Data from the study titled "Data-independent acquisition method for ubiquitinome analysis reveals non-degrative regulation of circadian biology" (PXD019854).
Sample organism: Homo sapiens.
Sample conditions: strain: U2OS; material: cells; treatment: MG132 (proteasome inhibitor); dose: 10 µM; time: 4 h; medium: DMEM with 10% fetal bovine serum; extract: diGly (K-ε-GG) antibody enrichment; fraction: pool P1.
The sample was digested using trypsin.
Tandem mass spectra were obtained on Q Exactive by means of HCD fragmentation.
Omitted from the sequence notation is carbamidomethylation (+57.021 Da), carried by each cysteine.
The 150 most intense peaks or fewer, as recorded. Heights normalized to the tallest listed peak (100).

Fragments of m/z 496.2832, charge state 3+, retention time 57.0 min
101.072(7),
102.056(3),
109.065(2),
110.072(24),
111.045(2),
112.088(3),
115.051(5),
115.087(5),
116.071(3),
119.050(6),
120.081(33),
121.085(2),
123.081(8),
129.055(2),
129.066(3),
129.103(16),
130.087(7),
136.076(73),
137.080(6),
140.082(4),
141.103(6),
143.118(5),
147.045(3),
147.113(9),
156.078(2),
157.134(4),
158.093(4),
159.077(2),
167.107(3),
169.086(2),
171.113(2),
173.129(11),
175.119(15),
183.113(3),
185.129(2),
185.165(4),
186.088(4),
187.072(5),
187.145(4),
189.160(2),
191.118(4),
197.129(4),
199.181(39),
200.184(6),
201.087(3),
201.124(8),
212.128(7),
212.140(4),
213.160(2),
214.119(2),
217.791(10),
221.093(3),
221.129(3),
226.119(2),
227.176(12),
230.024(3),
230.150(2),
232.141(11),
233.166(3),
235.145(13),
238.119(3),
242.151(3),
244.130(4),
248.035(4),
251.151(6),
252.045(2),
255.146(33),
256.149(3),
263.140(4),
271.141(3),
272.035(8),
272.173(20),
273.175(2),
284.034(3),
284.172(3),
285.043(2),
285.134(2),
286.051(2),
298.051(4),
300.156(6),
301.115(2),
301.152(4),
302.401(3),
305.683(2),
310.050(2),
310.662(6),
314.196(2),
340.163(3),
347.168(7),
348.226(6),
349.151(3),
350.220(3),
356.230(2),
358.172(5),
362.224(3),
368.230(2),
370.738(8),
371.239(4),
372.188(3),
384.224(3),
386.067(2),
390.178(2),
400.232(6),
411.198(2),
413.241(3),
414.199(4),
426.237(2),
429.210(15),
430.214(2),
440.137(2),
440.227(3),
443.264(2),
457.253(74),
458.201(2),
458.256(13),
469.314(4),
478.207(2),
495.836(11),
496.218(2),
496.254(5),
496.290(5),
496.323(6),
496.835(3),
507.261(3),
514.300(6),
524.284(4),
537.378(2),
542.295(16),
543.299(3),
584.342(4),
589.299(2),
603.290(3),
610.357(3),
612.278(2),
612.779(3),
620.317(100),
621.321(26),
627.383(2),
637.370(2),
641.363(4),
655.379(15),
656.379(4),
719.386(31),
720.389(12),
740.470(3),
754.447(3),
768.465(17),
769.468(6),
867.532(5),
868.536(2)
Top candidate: LLK(gg)DAIVYGQPR 99%
Modifications: a diglycine remnant of ubiquitin on K3 | Chemical formula: C67H111N19O19 | Theoretical neutral mass: 1485.8304 Da | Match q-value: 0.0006 | Protein's organism: Homo sapiens | Neutral mass: 1485.828 Da | Residues the ladder does not order: none
Identified fragments: immonium Q at 101.07 | immonium R-NH3 at 112.09 | immonium Y at 136.08 | immonium Y isotope at 137.08 | int. AI-CO at 157.13 | y1-NH3 at 158.09 | int. DA-CO at 159.08 | y1 at 175.12 | int. AI at 185.13 | int. IV-CO at 185.17 | int. GQ at 186.09 | int. DA at 187.07 | a2 at 199.18 | a2 isotope at 200.18 | int. IV at 213.16 | int. YG at 221.09 | int. QP at 226.12 | b2 at 227.18 | int. VY-CO at 235.15 | y2-NH3 at 255.15 | y2-NH3 isotope at 256.15 | int. VY at 263.14 | y2 at 272.17 | y2 isotope at 273.18 | int. DAI at 300.16 | y5++ at 310.66 | int. YGQ at 349.15 | int. LK(gg) at 356.23 | int. K(gg)D at 358.17 | y3 at 400.23 | int. K(gg)DA at 429.21 | int. K(gg)DA isotope at 430.21 | y4-NH3 at 440.23 | y4 at 457.25 | y4 isotope at 458.26 | b3 at 469.31 | p+++ at 496.29 | int. LK(gg)DA at 542.30 | int. LK(gg)DA isotope at 543.30 | b4 at 584.34 | y5-NH3 at 603.29 | y5 at 620.32 | y5 isotope at 621.32 | a5 at 627.38 | b5-H2O at 637.37 | b5 at 655.38 | b5 isotope at 656.38 | y6 at 719.39 | y6 isotope at 720.39 | a6 at 740.47 | b6 at 768.47 | b6 isotope at 769.47 | b7 at 867.53 | b7 isotope at 868.54